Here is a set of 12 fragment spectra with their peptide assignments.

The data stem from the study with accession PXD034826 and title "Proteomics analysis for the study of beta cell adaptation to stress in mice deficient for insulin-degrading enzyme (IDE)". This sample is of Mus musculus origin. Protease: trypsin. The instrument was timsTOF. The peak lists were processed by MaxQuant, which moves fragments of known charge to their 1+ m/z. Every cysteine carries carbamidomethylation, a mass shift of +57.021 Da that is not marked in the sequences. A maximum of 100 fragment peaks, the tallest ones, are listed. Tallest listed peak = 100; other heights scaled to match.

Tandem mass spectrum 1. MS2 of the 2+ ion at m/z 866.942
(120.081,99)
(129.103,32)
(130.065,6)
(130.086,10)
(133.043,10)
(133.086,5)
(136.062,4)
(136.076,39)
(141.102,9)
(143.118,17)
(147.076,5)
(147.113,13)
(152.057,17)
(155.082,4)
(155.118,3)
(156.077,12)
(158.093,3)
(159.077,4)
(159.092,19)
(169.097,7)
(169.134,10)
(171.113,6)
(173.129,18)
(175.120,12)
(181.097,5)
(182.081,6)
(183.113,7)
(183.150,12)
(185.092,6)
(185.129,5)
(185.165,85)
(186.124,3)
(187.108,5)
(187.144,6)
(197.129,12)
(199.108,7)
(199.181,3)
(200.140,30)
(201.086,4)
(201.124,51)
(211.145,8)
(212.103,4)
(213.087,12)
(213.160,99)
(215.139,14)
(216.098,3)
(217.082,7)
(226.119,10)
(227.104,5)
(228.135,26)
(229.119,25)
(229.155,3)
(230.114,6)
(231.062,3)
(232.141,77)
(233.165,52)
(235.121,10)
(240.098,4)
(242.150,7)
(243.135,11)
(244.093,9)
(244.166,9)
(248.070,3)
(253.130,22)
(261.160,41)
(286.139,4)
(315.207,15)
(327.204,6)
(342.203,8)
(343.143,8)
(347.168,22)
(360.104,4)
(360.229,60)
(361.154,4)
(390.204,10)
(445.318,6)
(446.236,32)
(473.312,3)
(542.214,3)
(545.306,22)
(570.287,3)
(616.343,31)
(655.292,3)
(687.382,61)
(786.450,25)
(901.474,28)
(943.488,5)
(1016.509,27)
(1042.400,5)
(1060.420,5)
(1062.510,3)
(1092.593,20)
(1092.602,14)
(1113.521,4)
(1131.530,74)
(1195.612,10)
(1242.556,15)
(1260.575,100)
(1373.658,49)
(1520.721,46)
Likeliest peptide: VIFLEDDDVAAVVDGR
ID confidence: confident
Theoretical neutral mass: 1731.8679 Da
From protein: Glutamine--fructose-6-phosphate aminotransferase [isomerizing] 1 (Gfpt1, P47856)
Protein's organism: Mus musculus
Annotation:
y1 +R	175.120
y2 +G	232.141
y3 +D	347.168
y4 +V	446.236
y5 +V	545.306
y6 +A	616.343
y7 +A	687.382
y8 +V	786.450
y9 +D	901.474
y10 +D	1016.509
y11 +D	1131.530
y12 +E	1260.575
y13 +L	1373.658
y14 +F	1520.721
b2 +VI	213.160
b3 +F	360.229
b4 +L	473.312
y1-NH3	158.093
y11-H2O	1113.521
y12-H2O	1242.556
a2	185.165
a4	445.318
internal-VA-CO	143.118
internal-VA	171.113
internal-LE-CO	215.139
internal-DD	231.062
internal-IF-CO	233.165
internal-VAA	242.150
internal-LE	243.135
internal-IF	261.160
internal-DVA	286.139
internal-EDD	360.104
internal-FLE	390.204
F immonium	120.081

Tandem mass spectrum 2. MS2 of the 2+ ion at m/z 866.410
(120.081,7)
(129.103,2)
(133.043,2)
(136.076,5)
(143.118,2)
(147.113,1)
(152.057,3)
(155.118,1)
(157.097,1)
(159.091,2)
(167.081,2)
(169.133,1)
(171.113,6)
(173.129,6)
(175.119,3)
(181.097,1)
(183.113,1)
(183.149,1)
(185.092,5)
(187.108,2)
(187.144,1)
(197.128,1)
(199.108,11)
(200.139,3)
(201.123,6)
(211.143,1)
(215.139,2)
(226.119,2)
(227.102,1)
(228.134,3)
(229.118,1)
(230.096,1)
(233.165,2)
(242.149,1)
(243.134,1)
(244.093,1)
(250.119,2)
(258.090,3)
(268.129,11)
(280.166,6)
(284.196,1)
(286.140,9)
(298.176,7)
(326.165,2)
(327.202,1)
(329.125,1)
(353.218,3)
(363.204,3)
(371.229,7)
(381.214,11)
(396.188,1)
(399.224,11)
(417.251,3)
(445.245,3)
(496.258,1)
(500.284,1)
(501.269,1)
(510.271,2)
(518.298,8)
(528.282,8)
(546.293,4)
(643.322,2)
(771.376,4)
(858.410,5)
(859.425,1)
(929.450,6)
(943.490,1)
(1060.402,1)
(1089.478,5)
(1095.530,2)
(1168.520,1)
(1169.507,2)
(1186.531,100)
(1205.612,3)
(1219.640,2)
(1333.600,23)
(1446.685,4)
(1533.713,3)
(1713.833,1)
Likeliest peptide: TPSLFPCASGAFSSFR
ID confidence: confident
Theoretical neutral mass: 1730.8086 Da
From protein: Galectin-3-binding protein (Lgals3bp, Q07797)
Protein's organism: Mus musculus
Annotation:
y1 +R	175.119
y5	643.322
y7 +GA	771.376
y8 +S	858.410
y9 +A	929.450
y10 +C	1089.478
y11 +P	1186.531
y12 +F	1333.600
y13 +L	1446.685
y14 +S	1533.713
b2 +TP	199.108
b3 +S	286.140
b4 +L	399.224
b5 +F	546.293
y11-H2O	1168.520
y11-NH3	1169.507
b2-H2O	181.097
b3-H2O	268.129
b4-H2O	381.214
b5-H2O	528.282
a2	171.113
a4	371.229
a5	518.298
internal-PS-CO	157.097
internal-PS-H2O	167.081
internal-SL-CO	173.129
internal-SL-H2O	183.113
internal-PS	185.092
internal-SL	201.123
internal-PC-CO	230.096
internal-PC	258.090
internal-PSL-H2O	280.166
internal-PSL	298.176
internal-PSLF	445.245
F immonium	120.081
C(cam) immonium	133.043

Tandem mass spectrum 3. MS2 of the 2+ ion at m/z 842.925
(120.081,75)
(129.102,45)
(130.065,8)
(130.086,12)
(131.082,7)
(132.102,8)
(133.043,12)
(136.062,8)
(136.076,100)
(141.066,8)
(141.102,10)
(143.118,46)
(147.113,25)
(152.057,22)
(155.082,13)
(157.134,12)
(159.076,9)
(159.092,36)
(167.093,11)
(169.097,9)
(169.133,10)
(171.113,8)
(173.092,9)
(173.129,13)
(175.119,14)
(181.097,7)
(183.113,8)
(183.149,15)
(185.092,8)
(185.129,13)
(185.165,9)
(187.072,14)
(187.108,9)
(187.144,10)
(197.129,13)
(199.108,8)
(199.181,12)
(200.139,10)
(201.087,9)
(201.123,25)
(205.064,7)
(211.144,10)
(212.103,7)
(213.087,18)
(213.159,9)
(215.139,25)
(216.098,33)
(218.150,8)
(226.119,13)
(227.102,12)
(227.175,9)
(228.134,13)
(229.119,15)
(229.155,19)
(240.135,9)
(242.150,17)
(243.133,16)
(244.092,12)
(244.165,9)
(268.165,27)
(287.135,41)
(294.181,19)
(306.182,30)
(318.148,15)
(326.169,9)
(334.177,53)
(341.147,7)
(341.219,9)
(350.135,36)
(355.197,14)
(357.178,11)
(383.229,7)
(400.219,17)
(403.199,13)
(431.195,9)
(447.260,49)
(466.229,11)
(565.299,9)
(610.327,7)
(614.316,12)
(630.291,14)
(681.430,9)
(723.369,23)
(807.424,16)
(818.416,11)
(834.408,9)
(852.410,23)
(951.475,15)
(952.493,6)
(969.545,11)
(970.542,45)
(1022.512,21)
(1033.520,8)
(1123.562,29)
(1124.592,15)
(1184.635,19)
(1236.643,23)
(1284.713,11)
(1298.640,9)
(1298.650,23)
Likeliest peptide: EGYVLTAVEGTVGDFK
ID confidence: confident
Theoretical neutral mass: 1683.8356 Da
From protein: BOS complex subunit NOMO1 (Nomo1, Q6GQT9)
Protein's organism: Mus musculus
Annotation:
y1 +K	147.113
y2 +F	294.181
y4 +GD	466.229
y5 +V	565.299
y7 +GT	723.369
y8 +E	852.410
y9 +V	951.475
y10 +A	1022.512
y11 +T	1123.562
y12 +L	1236.643
b2 +EG	187.072
b3 +Y	350.135
y1-H2O	129.102
y1-NH3	130.086
b4-H2O	431.195
a2	159.076
p-NH3^2	834.408
internal-AVEG	357.178
F immonium	120.081
Y immonium	136.076

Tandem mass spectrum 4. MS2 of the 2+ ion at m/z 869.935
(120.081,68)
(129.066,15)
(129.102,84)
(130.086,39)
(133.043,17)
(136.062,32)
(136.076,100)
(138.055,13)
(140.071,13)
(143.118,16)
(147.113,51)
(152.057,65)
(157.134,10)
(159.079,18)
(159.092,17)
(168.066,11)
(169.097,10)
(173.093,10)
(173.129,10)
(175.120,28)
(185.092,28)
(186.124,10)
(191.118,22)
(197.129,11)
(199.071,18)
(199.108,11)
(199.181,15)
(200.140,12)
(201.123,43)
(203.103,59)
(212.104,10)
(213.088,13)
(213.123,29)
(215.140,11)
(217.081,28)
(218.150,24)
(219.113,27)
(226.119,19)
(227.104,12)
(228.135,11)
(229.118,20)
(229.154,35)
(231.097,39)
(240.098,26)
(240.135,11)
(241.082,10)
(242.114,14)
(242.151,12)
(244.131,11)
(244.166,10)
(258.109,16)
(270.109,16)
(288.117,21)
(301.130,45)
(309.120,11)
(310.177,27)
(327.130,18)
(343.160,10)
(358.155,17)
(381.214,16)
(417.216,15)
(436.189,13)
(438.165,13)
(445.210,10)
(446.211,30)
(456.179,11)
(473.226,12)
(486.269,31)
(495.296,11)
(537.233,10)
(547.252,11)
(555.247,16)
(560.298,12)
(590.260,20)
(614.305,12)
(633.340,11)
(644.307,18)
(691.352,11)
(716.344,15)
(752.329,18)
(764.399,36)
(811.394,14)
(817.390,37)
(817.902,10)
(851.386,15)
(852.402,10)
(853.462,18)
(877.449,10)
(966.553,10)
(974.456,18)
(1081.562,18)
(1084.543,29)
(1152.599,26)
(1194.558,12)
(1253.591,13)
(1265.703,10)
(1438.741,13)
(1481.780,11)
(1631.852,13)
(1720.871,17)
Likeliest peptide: EQSELADLAEHIQQK
ID confidence: confident
Theoretical neutral mass: 1737.8533 Da
From protein: Conserved oligomeric Golgi complex subunit 3 (Cog3, Q8CI04)
Protein's organism: Mus musculus
Annotation:
y1 +K	147.113
y7	853.462
y8 +L	966.553
y9 +D	1081.562
y10 +A	1152.599
y11 +L	1265.703
y11^2	633.340
y13 +SE	1481.780
b2 +EQ	258.109
y1-H2O	129.102
y1-NH3	130.086
y6-H2O	764.399
b2-H2O	240.098
b2-NH3	241.082
b3-H2O	327.130
b4-H2O	456.179

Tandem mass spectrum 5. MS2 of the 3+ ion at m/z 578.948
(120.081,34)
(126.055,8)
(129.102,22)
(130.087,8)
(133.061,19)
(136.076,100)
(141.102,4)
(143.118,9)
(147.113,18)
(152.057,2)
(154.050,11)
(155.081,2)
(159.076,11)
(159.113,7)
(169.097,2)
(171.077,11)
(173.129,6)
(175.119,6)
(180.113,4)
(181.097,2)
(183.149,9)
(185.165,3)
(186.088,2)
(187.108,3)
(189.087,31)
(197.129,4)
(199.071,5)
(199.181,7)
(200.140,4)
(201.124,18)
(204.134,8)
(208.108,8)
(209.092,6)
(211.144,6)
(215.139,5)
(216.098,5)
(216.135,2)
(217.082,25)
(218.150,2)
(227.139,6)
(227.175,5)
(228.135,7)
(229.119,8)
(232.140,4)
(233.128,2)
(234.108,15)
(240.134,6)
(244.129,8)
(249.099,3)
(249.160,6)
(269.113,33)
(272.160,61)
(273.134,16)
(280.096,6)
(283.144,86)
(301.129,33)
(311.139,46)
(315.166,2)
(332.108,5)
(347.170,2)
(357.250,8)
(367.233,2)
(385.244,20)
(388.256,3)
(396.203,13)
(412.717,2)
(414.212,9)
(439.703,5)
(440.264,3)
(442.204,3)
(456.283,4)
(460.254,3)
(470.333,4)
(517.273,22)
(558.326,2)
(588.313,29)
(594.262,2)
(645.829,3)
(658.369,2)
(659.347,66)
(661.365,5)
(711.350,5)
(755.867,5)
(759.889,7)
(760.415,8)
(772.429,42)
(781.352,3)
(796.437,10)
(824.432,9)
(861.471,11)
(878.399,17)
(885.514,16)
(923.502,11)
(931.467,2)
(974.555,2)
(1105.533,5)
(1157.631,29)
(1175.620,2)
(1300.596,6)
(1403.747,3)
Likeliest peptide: SEDLDNSIDKTEAGIK
ID confidence: fairly confident
Theoretical neutral mass: 1733.8319 Da
From protein: Structural maintenance of chromosomes protein 3 (Smc3, Q9CW03)
Protein's organism: Mus musculus
Annotation:
y1 +K	147.113
y3^2 +GI	159.113
y4 +A	388.256
y8	861.471
y9 +I	974.555
y11 +NS	1175.620
y11^2	588.313
y12^2 +D	645.829
y13 +L	1403.747
y14^2 +D	759.889
b2 +SE	217.082
b3 +D	332.108
y1-H2O	129.102
y1-NH3	130.087
y11-H2O	1157.631
b2-H2O	199.071
a2	189.087

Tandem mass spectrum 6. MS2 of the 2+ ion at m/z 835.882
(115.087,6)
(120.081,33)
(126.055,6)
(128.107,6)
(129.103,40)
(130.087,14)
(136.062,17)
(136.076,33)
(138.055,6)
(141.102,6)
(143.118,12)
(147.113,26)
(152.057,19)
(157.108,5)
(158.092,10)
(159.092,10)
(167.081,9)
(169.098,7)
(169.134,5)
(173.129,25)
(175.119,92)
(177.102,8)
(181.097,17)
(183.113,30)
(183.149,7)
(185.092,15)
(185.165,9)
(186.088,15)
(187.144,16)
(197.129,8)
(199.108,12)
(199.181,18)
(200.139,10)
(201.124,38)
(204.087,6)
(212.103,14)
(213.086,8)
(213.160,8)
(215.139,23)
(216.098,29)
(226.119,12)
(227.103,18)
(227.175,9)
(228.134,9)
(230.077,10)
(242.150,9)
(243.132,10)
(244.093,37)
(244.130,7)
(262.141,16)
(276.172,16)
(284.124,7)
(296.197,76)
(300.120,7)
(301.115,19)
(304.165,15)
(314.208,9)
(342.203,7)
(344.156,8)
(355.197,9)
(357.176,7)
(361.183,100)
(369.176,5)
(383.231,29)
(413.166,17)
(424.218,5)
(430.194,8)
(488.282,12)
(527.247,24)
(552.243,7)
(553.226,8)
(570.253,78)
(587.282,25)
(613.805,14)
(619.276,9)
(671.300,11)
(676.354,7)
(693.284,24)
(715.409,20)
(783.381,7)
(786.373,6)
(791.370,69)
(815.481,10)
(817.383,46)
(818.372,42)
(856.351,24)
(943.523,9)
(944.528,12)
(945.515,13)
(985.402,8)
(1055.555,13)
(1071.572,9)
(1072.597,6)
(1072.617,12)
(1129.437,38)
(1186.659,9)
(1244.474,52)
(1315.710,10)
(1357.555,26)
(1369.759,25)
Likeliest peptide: VTLLDGSEYGCDVDK
ID confidence: confident
Theoretical neutral mass: 1669.7505 Da
Annotation:
y1 +K	147.113
y2 +D	262.141
y6	693.284
y7 +Y	856.351
y8 +E	985.402
y10 +GS	1129.437
y11 +D	1244.474
y12 +L	1357.555
b2 +VT	201.124
b3 +L	314.208
y1-H2O	129.103
y1-NH3	130.087
y2-H2O	244.130
b2-H2O	183.113
b3-H2O	296.197
a2	173.129
internal-LLD	342.203
Y immonium	136.076

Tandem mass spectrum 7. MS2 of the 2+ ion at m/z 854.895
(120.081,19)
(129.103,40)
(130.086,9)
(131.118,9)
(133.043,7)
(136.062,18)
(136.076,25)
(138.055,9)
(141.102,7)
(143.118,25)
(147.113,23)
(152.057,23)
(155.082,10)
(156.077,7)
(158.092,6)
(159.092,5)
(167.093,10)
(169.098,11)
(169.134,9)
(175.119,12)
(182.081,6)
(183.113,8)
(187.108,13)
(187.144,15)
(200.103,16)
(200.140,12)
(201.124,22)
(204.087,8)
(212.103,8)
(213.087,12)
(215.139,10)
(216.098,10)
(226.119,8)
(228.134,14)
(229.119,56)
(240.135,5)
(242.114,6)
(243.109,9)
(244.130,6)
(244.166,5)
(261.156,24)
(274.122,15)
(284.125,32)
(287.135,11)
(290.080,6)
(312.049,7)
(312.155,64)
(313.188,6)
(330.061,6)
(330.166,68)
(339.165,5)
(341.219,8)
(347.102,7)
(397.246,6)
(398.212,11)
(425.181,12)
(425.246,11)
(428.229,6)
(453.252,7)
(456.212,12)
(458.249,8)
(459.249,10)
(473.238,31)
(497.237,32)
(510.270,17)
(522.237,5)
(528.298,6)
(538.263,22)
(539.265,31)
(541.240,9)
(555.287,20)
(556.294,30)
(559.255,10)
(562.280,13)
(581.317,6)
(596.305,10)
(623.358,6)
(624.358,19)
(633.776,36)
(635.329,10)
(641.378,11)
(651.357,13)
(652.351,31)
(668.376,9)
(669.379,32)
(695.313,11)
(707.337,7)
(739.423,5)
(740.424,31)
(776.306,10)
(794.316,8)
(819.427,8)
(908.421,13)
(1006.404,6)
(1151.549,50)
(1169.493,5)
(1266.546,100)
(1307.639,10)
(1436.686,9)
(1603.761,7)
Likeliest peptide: VETLPGSCGTSFPDNK
ID confidence: confident
Theoretical neutral mass: 1707.7774 Da
From protein: F-box only protein 6 (Fbxo6, Q9QZN4)
Protein's organism: Mus musculus
Annotation:
y1 +K	147.113
y2 +N	261.156
y4 +PD	473.238
y6 +SF	707.337
y11	1169.493
y12 +P	1266.546
y12^2	633.776
b2 +VE	229.119
b3 +T	330.166
y1-H2O	129.103
y1-NH3	130.086
y2-NH3	244.130
y4-NH3	456.212
b3-H2O	312.155
a2	201.124
internal-PGS	242.114
F immonium	120.081
C(cam) immonium	133.043

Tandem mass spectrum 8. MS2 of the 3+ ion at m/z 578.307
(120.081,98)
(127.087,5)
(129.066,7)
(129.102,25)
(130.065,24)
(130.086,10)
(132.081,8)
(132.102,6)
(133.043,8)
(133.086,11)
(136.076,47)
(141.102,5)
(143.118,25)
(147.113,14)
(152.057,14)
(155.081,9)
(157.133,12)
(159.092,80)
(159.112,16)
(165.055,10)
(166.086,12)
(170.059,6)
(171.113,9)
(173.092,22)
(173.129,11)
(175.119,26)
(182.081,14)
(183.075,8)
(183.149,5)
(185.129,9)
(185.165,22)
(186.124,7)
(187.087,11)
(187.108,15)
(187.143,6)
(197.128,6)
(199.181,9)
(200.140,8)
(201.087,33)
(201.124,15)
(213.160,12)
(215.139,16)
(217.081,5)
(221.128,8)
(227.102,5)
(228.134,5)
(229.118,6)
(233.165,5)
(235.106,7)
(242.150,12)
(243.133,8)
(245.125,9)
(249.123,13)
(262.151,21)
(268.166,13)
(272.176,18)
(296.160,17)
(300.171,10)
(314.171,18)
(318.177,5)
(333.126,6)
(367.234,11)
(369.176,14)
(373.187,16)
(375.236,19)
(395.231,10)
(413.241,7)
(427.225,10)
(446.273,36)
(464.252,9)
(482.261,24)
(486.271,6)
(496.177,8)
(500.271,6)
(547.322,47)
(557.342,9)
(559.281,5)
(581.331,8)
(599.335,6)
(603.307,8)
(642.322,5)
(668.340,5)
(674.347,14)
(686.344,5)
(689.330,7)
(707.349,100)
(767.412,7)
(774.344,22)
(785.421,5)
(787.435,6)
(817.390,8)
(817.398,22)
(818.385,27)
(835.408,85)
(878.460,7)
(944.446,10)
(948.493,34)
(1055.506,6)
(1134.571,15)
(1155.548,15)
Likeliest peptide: EALVSVWLQCTAISR
ID confidence: confident
Theoretical neutral mass: 1731.8978 Da
From protein: Carboxypeptidase E (Cpe, Q00493)
Protein's organism: Mus musculus
Annotation:
y1 +R	175.119
y2 +S	262.151
y3 +I	375.236
y4 +A	446.273
y5 +T	547.322
y6 +C	707.349
y7 +Q	835.408
y8 +L	948.493
y9 +W	1134.571
b2 +EA	201.087
b3 +L	314.171
b4 +V	413.241
b5 +S	500.271
b6 +V	599.335
b7 +W	785.421
y2-NH3	245.125
y7-H2O	817.398
y7-NH3	818.385
y9-NH3^2	559.281
b2-H2O	183.075
b3-H2O	296.160
b4-H2O	395.231
b5-H2O	482.261
b6-H2O	581.331
b7-H2O	767.412
a2	173.092
internal-AL-CO	157.133
internal-VS-CO	159.112
internal-IS-CO	173.129
internal-AL	185.129
internal-LV-CO	185.165
internal-VS	187.108
internal-IS	201.124
internal-LV	213.160
internal-LQ	242.150
internal-WL-CO	272.176
internal-WL	300.171
internal-SVW	373.187
internal-SVWL	486.271
C(cam) immonium	133.043
W immonium	159.092

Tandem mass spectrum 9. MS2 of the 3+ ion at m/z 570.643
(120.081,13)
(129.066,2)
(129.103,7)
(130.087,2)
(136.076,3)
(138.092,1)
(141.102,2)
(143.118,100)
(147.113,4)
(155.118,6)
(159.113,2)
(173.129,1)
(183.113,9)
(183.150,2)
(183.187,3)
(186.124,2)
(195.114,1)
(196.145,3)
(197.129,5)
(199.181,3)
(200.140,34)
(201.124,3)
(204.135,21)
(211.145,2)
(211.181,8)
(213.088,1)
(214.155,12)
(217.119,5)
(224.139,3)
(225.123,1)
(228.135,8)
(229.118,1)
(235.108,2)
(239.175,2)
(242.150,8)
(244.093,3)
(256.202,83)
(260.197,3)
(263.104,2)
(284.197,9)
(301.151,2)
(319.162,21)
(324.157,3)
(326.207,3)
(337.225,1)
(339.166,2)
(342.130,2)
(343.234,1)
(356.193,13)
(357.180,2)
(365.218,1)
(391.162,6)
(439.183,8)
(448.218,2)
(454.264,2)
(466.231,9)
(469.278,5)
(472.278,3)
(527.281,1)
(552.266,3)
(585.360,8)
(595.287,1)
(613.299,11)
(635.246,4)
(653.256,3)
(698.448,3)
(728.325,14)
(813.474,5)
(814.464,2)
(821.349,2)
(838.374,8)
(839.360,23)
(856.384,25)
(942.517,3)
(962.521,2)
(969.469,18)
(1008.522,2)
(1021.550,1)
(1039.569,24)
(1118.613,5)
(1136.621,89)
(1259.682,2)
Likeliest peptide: KSPVGSWRSFFNLGK
ID confidence: fairly confident
Theoretical neutral mass: 1708.9049 Da
From protein: Rho GTPase-activating protein 32 (Arhgap32, Q811P8)
Protein's organism: Mus musculus
Annotation:
y1 +K	147.113
y2 +G	204.135
y3^2 +L	159.113
b5	469.278
y1-H2O	129.103
y1-NH3	130.087
y2-H2O	186.124
y9-H2O	1136.621
F immonium	120.081

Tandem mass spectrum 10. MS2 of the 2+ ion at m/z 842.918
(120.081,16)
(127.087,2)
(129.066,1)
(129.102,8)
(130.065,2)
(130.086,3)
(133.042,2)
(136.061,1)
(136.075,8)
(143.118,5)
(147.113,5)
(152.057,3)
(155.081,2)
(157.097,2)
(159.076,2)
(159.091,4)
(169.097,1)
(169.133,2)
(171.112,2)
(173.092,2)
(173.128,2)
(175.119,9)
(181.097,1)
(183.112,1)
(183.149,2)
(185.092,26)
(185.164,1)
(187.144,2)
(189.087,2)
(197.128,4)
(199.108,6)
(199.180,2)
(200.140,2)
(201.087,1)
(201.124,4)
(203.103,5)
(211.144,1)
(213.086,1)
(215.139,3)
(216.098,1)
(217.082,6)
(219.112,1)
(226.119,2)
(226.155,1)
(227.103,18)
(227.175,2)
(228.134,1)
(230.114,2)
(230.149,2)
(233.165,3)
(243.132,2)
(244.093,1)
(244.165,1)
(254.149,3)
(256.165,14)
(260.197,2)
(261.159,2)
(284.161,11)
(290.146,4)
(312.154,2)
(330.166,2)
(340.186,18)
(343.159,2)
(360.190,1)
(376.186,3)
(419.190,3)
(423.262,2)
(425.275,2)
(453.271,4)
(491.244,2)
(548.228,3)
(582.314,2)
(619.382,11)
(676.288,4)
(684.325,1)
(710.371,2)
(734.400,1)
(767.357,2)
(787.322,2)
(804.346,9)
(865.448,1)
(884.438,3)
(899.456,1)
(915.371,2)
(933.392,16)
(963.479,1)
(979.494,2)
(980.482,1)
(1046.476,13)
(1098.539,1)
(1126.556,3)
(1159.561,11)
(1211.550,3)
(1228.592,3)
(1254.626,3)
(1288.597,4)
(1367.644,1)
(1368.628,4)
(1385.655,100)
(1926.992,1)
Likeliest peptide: TDLTGAFNMDPVYLK
ID confidence: fairly confident
Theoretical neutral mass: 1683.8178 Da
From protein: Aromatic-L-amino-acid decarboxylase (Ddc, O88533)
Protein's organism: Mus musculus
Annotation:
y1 +K	147.113
y2 +L	260.197
y3 +Y	423.262
y5 +PV	619.382
y7 +MD	865.448
y8 +N	979.494
y9 +F	1126.556
y11 +GA	1254.626
b2 +TD	217.082
b3 +L	330.166
y1-H2O	129.102
y1-NH3	130.086
b3-H2O	312.154
a2	189.087
F immonium	120.081
Y immonium	136.075

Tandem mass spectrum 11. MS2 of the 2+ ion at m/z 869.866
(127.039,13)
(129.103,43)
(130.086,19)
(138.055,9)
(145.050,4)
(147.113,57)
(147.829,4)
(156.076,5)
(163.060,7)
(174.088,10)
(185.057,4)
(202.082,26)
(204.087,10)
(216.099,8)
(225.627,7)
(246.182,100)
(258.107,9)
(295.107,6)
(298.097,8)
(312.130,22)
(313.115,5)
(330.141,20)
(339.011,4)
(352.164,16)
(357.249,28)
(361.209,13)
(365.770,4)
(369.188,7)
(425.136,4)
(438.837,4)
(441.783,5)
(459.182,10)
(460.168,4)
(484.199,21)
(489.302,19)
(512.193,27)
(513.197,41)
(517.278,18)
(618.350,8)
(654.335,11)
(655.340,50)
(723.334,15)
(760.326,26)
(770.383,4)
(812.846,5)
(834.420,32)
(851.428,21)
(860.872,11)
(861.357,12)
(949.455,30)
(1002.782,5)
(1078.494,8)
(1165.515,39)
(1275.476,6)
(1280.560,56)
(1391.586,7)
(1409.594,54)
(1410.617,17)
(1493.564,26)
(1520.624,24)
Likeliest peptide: NSQEDSEDSEEKDVK
ID confidence: confident
Theoretical neutral mass: 1737.7177 Da
From protein: Nuclear ubiquitous casein and cyclin-dependent kinase substrate 1 (Nucks1, Q80XU3)
Protein's organism: Mus musculus
Annotation:
y1 +K	147.113
y2 +V	246.182
y3 +D	361.209
y4 +K	489.302
y5 +E	618.350
y7 +SE	834.420
y8 +D	949.455
y9 +E	1078.494
y10 +S	1165.515
y11 +D	1280.560
y12 +E	1409.594
y14^2 +SQ	812.846
b2 +NS	202.082
b3 +Q	330.141
b4 +E	459.182
b13	1493.564
y1-H2O	129.103
y1-NH3	130.086
y12-H2O	1391.586
y13-NH3	1520.624
y13-H2O^2	760.326
b2-NH3	185.057
b3-H2O	312.130
b3-NH3	313.115
a2	174.088
p-H2O^2	860.872
p-NH3^2	861.357
internal-SQ	216.099
internal-QE	258.107
internal-SQED	460.168

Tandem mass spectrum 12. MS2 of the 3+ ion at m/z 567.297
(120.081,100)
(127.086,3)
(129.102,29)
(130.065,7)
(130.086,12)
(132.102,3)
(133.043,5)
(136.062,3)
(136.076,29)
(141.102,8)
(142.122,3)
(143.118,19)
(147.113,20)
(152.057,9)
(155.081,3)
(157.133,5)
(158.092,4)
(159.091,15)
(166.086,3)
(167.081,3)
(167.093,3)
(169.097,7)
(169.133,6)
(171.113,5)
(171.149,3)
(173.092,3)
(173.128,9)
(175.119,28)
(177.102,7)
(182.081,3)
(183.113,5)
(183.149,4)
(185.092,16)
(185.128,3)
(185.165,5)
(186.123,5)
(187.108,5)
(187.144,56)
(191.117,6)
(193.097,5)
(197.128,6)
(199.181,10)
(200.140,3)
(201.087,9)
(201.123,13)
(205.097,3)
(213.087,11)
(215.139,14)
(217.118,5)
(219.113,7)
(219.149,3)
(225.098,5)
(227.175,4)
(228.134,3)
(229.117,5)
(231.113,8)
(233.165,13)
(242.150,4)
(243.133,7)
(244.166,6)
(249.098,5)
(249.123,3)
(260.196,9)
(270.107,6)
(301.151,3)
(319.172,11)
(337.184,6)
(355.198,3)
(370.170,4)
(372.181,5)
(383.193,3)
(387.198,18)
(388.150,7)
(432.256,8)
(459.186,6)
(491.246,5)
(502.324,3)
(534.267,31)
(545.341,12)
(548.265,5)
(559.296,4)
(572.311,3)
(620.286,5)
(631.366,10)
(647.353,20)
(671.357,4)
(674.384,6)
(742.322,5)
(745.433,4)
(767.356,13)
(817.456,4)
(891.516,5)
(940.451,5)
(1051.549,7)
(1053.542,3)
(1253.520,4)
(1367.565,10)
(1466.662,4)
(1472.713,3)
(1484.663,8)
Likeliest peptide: DPVSHICFIEEIIK
ID confidence: confident
Theoretical neutral mass: 1698.8651 Da
From protein: Conserved oligomeric Golgi complex subunit 5 (Cog5, Q8C0L8)
Protein's organism: Mus musculus
Annotation:
y1 +K	147.113
y2 +I	260.196
y3^2 +I	187.144
y4 +E	502.324
y5 +E	631.366
y7 +FI	891.516
y8 +C	1051.549
b2 +DP	213.087
y1-H2O	129.102
y1-NH3	130.086
a2	185.092
F immonium	120.081
C(cam) immonium	133.043